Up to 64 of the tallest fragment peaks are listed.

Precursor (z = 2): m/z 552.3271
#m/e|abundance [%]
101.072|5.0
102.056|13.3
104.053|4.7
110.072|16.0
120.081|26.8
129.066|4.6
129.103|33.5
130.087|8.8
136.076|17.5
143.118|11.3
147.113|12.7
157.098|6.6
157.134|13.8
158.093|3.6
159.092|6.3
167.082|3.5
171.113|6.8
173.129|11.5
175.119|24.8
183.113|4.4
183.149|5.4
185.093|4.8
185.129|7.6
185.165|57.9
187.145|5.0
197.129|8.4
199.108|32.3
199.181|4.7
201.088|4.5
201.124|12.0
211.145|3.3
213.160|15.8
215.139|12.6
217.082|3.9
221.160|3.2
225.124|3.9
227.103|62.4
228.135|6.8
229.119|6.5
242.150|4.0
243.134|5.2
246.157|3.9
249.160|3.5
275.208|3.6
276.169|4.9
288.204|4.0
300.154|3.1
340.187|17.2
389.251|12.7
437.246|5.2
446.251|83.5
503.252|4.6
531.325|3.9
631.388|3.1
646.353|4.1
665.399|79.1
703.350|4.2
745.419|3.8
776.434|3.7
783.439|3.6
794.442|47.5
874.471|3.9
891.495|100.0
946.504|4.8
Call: VLPEIYLTR
Chance of being right: 0.99
Mods: none
Chemical formula: C52H86N12O14
Monoisotopic mass: 1102.6386 Da
Mass error: +0.9 ppm
Neutral mass: 1102.640 Da
Residues whose order the peaks leave open: V1-L2, I5-Y6
Fragment assignments: {"175.119": "y1", "276.169": "y2", "389.251": "y3", "665.399": "y5", "794.442": "y6", "891.495": "y7", "446.251": "y7 2+", "213.160": "b2", "158.093": "y1-NH3", "776.434": "y6-H2O", "874.471": "y7-NH3", "437.246": "y7-H2O 2+", "185.165": "a2", "183.149": "int. LP-CO", "187.145": "int. LT-CO", "197.129": "int. LT-H2O", "199.108": "int. PE-CO", "211.145": "int. LP", "215.139": "int. LT", "225.124": "int. EI-H2O", "227.103": "int. PE", "243.134": "int. EI", "340.187": "int. LPE", "503.252": "int. PEIY", "102.056": "imm E", "136.076": "imm Y"}

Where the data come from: The sample derives from Homo sapiens. The sample: material: bladder tissue; method: LC-MS/MS, Q Exactive HF. Proteins were proteolysed with trypsin. Fragmented using HCD.